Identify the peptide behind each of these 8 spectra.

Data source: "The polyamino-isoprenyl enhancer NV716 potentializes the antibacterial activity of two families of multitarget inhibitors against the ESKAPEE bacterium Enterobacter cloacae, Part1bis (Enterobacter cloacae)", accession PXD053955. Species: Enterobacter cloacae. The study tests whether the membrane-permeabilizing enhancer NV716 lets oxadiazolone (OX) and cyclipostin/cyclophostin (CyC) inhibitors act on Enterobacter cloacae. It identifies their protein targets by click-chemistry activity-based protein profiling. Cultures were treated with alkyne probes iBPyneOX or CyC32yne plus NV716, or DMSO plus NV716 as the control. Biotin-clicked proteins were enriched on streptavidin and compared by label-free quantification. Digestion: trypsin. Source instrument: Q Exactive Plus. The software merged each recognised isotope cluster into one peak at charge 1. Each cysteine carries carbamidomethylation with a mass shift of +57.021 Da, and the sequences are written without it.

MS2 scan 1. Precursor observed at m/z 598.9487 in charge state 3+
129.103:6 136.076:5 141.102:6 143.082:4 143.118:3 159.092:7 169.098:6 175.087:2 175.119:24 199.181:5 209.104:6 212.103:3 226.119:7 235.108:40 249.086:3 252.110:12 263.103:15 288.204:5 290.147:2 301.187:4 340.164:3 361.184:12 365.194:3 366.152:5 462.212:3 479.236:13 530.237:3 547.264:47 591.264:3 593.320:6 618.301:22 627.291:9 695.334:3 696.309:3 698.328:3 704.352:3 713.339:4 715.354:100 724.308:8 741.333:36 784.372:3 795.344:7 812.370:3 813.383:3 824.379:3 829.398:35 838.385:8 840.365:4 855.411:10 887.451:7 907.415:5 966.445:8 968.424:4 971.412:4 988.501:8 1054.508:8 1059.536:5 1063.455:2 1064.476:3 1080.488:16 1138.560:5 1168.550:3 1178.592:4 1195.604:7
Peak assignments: 715.35 (y6); 547.26 (y4); 235.11 (a2); 741.33 (b6); 829.40 (y7); 175.12 (y1); 618.30 (y5); 1080.49 (b9); 263.10 (b2); 479.24 (y8++); 361.18 (y3); 252.11 (internal NH); 627.29 (b5); 1054.51 (y9); 724.31 (b6-NH3); 838.39 (b7); 966.45 (b8); 159.09 (imm. W); 226.12 (internal PQ); 169.10 (internal PA); 141.10 (internal PA-CO); 366.15 (internal NHN); 713.34 (a6); 365.19 (internal LNH); 340.16 (internal NPQ); 812.37 (y7-NH3); 212.10 (internal NP); 698.33 (y6-NH3); 530.24 (y4-NH3); 1064.48 (b9-NH3 13C); 1168.55 (y10); 1063.46 (b9-NH3); 290.15 (y2)
Top hit: DFLNHNPQNPAWADR
Est. probability: 99%
Calculated mass: 1793.8234 Da
Cleavages seen: 11 of 14

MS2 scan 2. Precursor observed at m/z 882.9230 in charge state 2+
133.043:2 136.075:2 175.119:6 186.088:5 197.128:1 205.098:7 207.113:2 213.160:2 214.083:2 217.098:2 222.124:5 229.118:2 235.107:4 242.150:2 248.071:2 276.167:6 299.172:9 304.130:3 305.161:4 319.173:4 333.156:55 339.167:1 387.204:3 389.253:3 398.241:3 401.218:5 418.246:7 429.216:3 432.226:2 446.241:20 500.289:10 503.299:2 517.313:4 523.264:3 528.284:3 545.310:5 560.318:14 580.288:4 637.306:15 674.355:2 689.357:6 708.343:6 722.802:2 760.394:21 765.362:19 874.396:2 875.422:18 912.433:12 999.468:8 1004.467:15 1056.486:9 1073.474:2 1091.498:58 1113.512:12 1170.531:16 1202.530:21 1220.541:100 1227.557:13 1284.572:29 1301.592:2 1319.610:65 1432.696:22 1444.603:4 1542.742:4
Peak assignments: 1220.54 (y11); 1319.61 (y12); 1091.50 (y10); 333.16 (b3); 1432.70 (y13); 760.39 (y7); 1202.53 (y11-H2O); 446.24 (b4); 875.42 (y8); 1004.47 (y9); 560.32 (y5); 299.17 (internal GQL); 418.25 (a4); 205.10 (b2); 689.36 (y6); 708.34 (y13-NH3++); 175.12 (y1); 276.17 (y2); 545.31 (b5); 186.09 (internal GQ); 1542.74 (y14-H2O); 517.31 (a5); 305.16 (a3); 398.24 (internal GQLV); 528.28 (b5-NH3); 429.22 (b4-NH3); 389.25 (y3); 242.15 (internal QL); 213.16 (internal LV); 674.36 (b6); 1301.59 (y12-H2O); 229.12 (internal VE); 503.30 (y4)
Top hit: FGQLVESEDAEGNITR
Est. probability: 99%
Calculated mass: 1763.8326 Da
Cleavages seen: 14 of 15

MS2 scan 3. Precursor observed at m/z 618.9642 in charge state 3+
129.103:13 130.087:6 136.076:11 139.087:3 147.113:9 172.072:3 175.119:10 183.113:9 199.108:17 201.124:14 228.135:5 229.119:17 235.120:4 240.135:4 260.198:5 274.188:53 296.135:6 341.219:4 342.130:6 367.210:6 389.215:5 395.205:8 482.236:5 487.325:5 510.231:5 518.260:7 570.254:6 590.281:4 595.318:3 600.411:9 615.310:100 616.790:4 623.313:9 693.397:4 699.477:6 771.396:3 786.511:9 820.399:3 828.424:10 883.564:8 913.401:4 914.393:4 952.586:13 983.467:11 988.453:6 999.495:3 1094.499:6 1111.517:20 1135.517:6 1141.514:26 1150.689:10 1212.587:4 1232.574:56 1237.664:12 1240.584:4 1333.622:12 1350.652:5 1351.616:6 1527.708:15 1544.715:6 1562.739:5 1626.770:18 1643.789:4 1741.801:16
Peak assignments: 615.31 (y5); 1232.57 (y11); 274.19 (y2); 1141.51 (b11); 1626.77 (y15); 229.12 (b2); 1741.80 (y16); 1527.71 (y14); 201.12 (a2); 828.42 (y8); 175.12 (y1); 623.31 (b6); 395.21 (internal VSAH); 518.26 (y4); 342.13 (internal PED); 988.45 (y9); 1351.62 (y12-H2O); 296.14 (internal SAH); 1135.52 (y10); 389.22 (y3); 1240.58 (b12); 616.79 (y11++); 1212.59 (a12); 235.12 (internal HP); 595.32 (a6); 771.40 (y7)
Top hit: LDVSAHPFCGGVPEDVR
Est. probability: 99%
Calculated mass: 1853.8730 Da
Cleavages seen: 14 of 16

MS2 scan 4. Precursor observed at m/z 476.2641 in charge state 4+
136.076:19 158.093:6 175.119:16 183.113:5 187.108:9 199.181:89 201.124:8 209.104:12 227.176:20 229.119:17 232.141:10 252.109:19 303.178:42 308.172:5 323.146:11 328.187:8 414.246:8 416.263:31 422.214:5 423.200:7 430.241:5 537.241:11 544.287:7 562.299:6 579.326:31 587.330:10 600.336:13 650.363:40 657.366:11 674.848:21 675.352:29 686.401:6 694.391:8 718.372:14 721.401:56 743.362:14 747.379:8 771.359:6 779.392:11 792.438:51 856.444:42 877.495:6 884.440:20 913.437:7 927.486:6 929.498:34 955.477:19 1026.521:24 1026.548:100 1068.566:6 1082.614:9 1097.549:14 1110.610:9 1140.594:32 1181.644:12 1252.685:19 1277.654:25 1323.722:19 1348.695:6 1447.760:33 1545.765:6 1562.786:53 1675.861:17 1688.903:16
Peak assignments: 1026.55 (y10); 199.18 (a2); 721.40 (y7); 1562.79 (y15); 792.44 (y8); 303.18 (y3); 650.36 (y6); 929.50 (y9); 1447.76 (y14); 1140.59 (y11); 416.26 (y4); 579.33 (y5); 675.35 (y13++ 13C); 1277.65 (y12); 674.85 (y13++); 227.18 (b2); 1252.69 (b12); 136.08 (imm. Y); 252.11 (internal HN); 1323.72 (b13); 1675.86 (y16); 229.12 (internal LD); 175.12 (y1); 1181.64 (b11); 209.10 (internal AH); 323.15 (internal AHN); 232.14 (y2); 1082.61 (a10); 1110.61 (b10); 201.12 (internal LD-CO); 328.19 (internal LDV); 423.20 (internal DVAH); 1545.77 (y15-NH3); 1348.70 (y13); 158.09 (y1-NH3); 562.30 (y5-NH3); 430.24 (b8-NH3++); 422.21 (internal VAHN); 308.17 (internal VAH)
Top hit: LILDVAHNPHAAAYLAGR
Est. probability: 99%
Calculated mass: 1901.0272 Da
Cleavages seen: 16 of 17

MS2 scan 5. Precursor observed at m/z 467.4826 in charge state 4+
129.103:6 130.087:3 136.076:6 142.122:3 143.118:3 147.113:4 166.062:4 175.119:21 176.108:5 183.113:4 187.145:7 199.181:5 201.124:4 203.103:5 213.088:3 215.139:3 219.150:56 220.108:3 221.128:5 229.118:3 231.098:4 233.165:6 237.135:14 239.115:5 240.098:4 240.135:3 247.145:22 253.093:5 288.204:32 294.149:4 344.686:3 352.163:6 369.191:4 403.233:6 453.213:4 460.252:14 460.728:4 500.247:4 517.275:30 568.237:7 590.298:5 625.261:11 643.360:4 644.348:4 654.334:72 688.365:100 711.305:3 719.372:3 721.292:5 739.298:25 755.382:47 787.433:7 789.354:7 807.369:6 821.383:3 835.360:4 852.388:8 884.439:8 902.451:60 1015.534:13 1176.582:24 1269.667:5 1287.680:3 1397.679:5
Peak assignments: 654.33 (y5); 902.45 (y7); 755.38 (y6); 517.28 (y4); 739.30 (b7); 175.12 (y1); 237.14 (b2); 1015.53 (y8); 625.26 (b6); 852.39 (b8); 568.24 (b5); 403.23 (y3); 352.16 (b3); 1397.68 (y12-NH3); 253.09 (internal HD); 721.29 (b7-H2O); 239.12 (internal TH); 835.36 (b8-NH3); 201.12 (internal LD-CO); 369.19 (y6-H2O++); 500.25 (y4-NH3); 453.21 (b4); 229.12 (internal LD); 711.31 (a7)
Top hit: VHDTDGNLIFTHNLDR
Est. probability: 99%
Calculated mass: 1865.9020 Da
Cleavages seen: 13 of 15

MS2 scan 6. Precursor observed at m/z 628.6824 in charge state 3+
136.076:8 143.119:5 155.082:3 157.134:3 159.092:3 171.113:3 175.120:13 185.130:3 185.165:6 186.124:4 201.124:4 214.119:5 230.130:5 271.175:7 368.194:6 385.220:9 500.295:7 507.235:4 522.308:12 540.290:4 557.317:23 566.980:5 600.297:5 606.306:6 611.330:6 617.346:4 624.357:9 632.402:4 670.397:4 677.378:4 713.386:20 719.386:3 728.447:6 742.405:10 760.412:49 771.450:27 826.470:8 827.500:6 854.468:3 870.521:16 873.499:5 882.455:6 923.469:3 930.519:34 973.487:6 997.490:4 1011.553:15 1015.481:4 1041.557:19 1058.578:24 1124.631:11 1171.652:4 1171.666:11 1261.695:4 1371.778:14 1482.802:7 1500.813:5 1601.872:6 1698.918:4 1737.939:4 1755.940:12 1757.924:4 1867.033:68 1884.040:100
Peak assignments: 1884.04 (parent); 760.41 (y6); 930.52 (y8); 1058.58 (y9); 713.39 (b7); 1041.56 (y9-NH3); 1011.55 (b10); 1371.78 (y12); 175.12 (y1); 522.31 (y4); 1755.94 (y16); 1124.63 (b11); 742.41 (y6-H2O); 826.47 (b8); 1482.80 (y13-H2O); 1601.87 (y14); 566.98 (y15+++); 143.12 (internal GL-CO); 1500.81 (y13); 873.50 (y7); 600.30 (b6); 1737.94 (y16-H2O); 1171.65 (y10); 1261.70 (b12); 1698.92 (y15); 186.12 (b2); 201.12 (internal SL); 171.11 (internal GL); 155.08 (internal GP)
Top hit: KGPTESLIQGLHTSLFR
Est. probability: 99%
Calculated mass: 1883.0265 Da
Cleavages seen: 14 of 16

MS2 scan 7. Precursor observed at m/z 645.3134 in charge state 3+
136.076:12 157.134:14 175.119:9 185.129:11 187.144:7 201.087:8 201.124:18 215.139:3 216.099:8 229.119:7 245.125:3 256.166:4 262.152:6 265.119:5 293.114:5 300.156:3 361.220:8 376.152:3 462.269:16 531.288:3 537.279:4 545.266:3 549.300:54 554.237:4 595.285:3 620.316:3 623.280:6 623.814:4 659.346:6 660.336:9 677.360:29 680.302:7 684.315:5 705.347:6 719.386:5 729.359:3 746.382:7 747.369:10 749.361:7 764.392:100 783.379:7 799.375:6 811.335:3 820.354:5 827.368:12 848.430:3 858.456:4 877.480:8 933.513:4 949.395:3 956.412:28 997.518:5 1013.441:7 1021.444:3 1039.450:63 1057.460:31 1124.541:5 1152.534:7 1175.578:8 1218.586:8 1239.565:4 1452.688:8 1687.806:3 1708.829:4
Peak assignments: 764.39 (y7); 1039.45 (b9-H2O); 549.30 (y5); 1057.46 (b9); 677.36 (y6); 956.41 (b8); 201.12 (a2); 462.27 (y4); 827.37 (b7); 747.37 (y7-NH3); 175.12 (y1); 660.34 (y6-NH3); 216.10 (internal SQ); 877.48 (y8); 361.22 (y3); 229.12 (b2); 680.30 (b6); 746.38 (y7-H2O); 1152.53 (b10-H2O); 187.14 (internal TI-CO); 262.15 (y2); 659.35 (y6-H2O); 799.38 (a7); 623.28 (b5); 684.32 (b12-H2O++); 1239.57 (b11-H2O); 595.29 (a5); 215.14 (internal TI); 531.29 (y5-H2O); 1687.81 (y15-H2O); 245.13 (y2-NH3)
Top hit: DLQEHGFETISQSTVSR
Est. probability: 99%
Calculated mass: 1932.9177 Da
Cleavages seen: 13 of 16

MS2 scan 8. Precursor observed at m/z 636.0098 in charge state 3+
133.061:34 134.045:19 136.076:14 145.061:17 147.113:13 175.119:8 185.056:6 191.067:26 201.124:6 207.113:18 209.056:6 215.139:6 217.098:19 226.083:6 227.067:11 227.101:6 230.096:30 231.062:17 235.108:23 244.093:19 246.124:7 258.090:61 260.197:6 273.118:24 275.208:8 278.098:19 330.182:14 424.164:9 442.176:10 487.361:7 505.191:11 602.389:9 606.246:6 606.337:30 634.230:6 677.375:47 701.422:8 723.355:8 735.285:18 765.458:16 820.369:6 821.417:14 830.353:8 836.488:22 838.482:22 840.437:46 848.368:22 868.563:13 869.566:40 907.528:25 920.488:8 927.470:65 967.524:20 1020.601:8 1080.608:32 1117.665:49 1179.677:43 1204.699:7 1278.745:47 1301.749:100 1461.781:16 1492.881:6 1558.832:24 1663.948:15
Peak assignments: 1301.75 (y12); 1117.67 (y10); 907.53 (y8); 1558.83 (y14); 235.11 (b2); 836.49 (y7); 217.10 (b2-H2O); 207.11 (a2); 1461.78 (y13); 765.46 (y6); 330.18 (b3-H2O); 136.08 (imm. Y); 147.11 (y1); 442.18 (internal PCPS); 602.39 (y5); 1020.60 (y9); 275.21 (y2); 487.36 (y4); 1204.70 (y11)
Top hit: FSLPCPSPLAAYDVLKK
Est. probability: 99%
Calculated mass: 1905.0070 Da
Cleavages seen: 14 of 16